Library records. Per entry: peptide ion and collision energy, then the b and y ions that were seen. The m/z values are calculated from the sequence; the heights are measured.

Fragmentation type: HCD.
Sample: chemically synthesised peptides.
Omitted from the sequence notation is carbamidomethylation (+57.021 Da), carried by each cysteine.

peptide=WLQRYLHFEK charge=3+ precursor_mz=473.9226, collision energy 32
{147.11, 316} (y1)
{276.16, 128} (y2)
{280.64, 47} (y4++)
{300.17, 29} (b2)
{374.20, 8} (b5++)
{423.22, 297} (y3)
{428.23, 9} (b3)
{496.77, 62} (y7++)
{499.27, 78} (b7++)
{560.28, 161} (y4)
{560.80, 457} (y8++)
{572.81, 50} (b8++)
{584.33, 25} (b4)
{617.34, 999} (y9++)
{637.33, 64} (b9++)
{673.37, 29} (y5)
{747.39, 24} (b5)
{836.43, 24} (y6)
{860.48, 66} (b6)
{997.54, 19} (b7)

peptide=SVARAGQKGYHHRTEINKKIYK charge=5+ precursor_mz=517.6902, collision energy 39
{147.11, 999} (y1)
{187.11, 268} (b2)
{243.15, 81} (b5++)
{258.14, 150} (b3)
{310.18, 837} (y2)
{397.25, 34} (y6++)
{414.25, 119} (b4)
{423.26, 261} (y3)
{509.78, 42} (b10++)
{522.97, 74} (y12+++)
{542.30, 163} (b6)
{551.36, 143} (y4)
{568.84, 109} (y9++)
{577.32, 54} (y13+++)
{596.33, 262} (y14+++)
{670.36, 182} (b7)
{678.70, 59} (b18+++)
{715.42, 161} (y11++)
{724.40, 152} (y18+++)
{783.95, 107} (y12++)
{798.46, 67} (b8)

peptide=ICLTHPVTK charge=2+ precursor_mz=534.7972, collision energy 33
{147.11, 319} (y1)
{248.16, 292} (y2)
{274.12, 547} (b2)
{341.70, 26} (y6++)
{347.23, 56} (y3)
{387.21, 37} (b3)
{444.28, 999} (y4)
{478.26, 468} (y8++)
{581.34, 172} (y5)
{625.31, 80} (b5)
{682.39, 463} (y6)
{795.47, 750} (y7)
{821.43, 40} (b7)
{955.50, 589} (y8)

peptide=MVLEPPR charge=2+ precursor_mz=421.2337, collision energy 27
{175.12, 46} (y1)
{231.12, 306} (b2)
{272.17, 10} (y2)
{306.18, 17} (y5++)
{344.20, 57} (b3)
{355.71, 6} (y6++)
{369.22, 657} (y3)
{473.24, 13} (b4)
{498.27, 200} (y4)
{611.35, 999} (y5)
{710.42, 160} (y6)

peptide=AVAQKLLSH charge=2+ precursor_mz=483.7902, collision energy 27
{156.08, 531} (y1)
{171.11, 493} (b2)
{242.15, 123} (b3)
{243.11, 266} (y2)
{299.19, 7} (y5++)
{356.19, 122} (y3)
{363.22, 64} (y6++)
{370.21, 65} (b4)
{398.74, 999} (y7++)
{448.27, 281} (y8++)
{469.28, 197} (y4)
{498.30, 31} (b5)
{597.37, 271} (y5)
{611.39, 83} (b6)
{724.47, 96} (b7)
{725.43, 139} (y6)
{796.47, 607} (y7)
{811.50, 108} (b8)
{895.54, 9} (y8)

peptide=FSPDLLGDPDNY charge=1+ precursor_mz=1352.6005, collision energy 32
{235.11, 52} (b2)
{296.12, 170} (y2)
{411.15, 57} (y3)
{447.19, 107} (b4)
{508.20, 999} (y4)
{560.27, 296} (b5)
{623.23, 129} (y5)
{673.36, 197} (b6)
{730.38, 57} (b7)
{793.34, 112} (y7)
{845.40, 130} (b8)
{906.42, 44} (y8)
{1118.50, 159} (y10)

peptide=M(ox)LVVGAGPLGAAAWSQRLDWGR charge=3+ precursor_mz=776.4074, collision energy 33
{175.12, 269} (y1)
{261.13, 683} (b2)
{360.20, 759} (b3)
{418.22, 670} (y3)
{533.25, 51} (y4)
{637.82, 45} (y10++)
{646.33, 62} (y5)
{737.37, 101} (y13++)
{842.44, 249} (y15++)
{870.95, 343} (y16++)
{906.47, 272} (y17++)
{934.98, 999} (y18++)
{984.51, 980} (y19++)
{1034.05, 351} (y20++)

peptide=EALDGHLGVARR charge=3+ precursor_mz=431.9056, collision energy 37
{175.12, 779} (y1)
{201.09, 82} (b2)
{279.68, 90} (y5++)
{336.22, 258} (y6++)
{404.75, 91} (y7++)
{433.26, 999} (y8++)
{490.77, 553} (y9++)
{547.31, 156} (y10++)
{558.35, 148} (y5)
{671.43, 122} (y6)

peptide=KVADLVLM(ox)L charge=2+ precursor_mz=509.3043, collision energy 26
{132.10, 227} (y1)
{228.17, 30} (b2)
{279.14, 613} (y2)
{299.21, 41} (b3)
{313.70, 30} (b6++)
{370.24, 210} (b7++)
{392.22, 305} (y3)
{414.23, 46} (b4)
{443.76, 320} (b8++)
{491.29, 36} (y4)
{527.32, 160} (b5)
{604.37, 18} (y5)
{626.39, 697} (b6)
{739.47, 999} (b7)
{886.51, 354} (b8)

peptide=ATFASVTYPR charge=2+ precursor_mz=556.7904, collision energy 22
{173.09, 235} (b2)
{175.12, 18} (y1)
{272.17, 215} (y2)
{318.18, 21} (y5++)
{320.16, 220} (b3)
{361.70, 20} (y6++)
{391.20, 262} (b4)
{397.21, 7} (y7++)
{435.24, 274} (y3)
{470.75, 492} (y8++)
{478.23, 80} (b5)
{521.27, 82} (y9++)
{536.28, 629} (y4)
{577.30, 52} (b6)
{635.35, 333} (y5)
{678.35, 49} (b7)
{722.38, 999} (y6)
{793.42, 583} (y7)
{841.41, 12} (b8)
{940.49, 418} (y8)
{1041.54, 6} (y9)

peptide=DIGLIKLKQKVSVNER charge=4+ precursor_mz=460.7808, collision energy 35
{175.12, 140} (y1)
{229.12, 149} (b2)
{286.14, 48} (b3)
{302.66, 7} (y5++)
{304.16, 26} (y2)
{352.19, 10} (y6++)
{399.22, 12} (b4)
{416.24, 48} (y7++)
{418.20, 173} (y3)
{443.61, 66} (y11+++)
{480.27, 27} (y8++)
{481.30, 182} (y12+++)
{517.27, 137} (y4)
{518.99, 58} (y13+++)
{538.00, 866} (y14+++)
{544.31, 193} (y9++)
{575.70, 12} (y15+++)
{600.86, 275} (y10++)
{604.30, 999} (y5)
{664.90, 485} (y11++)
{703.37, 483} (y6)
{721.45, 210} (y12++)
{831.47, 156} (y7)
{959.53, 96} (y8)
{1087.62, 29} (y9)
{1200.71, 10} (y10)

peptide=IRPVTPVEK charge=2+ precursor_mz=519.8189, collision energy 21
{147.11, 527} (y1)
{270.19, 551} (b2)
{276.16, 502} (y2)
{332.71, 75} (b6++)
{382.24, 110} (b7++)
{385.23, 63} (y7++)
{446.77, 313} (b8++)
{472.28, 355} (y4)
{567.36, 428} (b5)
{763.48, 722} (b7)
{769.45, 859} (y7)
{892.53, 999} (b8)

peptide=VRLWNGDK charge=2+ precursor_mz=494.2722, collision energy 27
{147.11, 879} (y1)
{256.18, 89} (b2)
{262.14, 131} (y2)
{319.16, 143} (y3)
{433.20, 85} (y4)
{555.34, 169} (b4)
{669.38, 134} (b5)
{726.40, 107} (b6)
{732.37, 164} (y6)
{841.43, 999} (b7)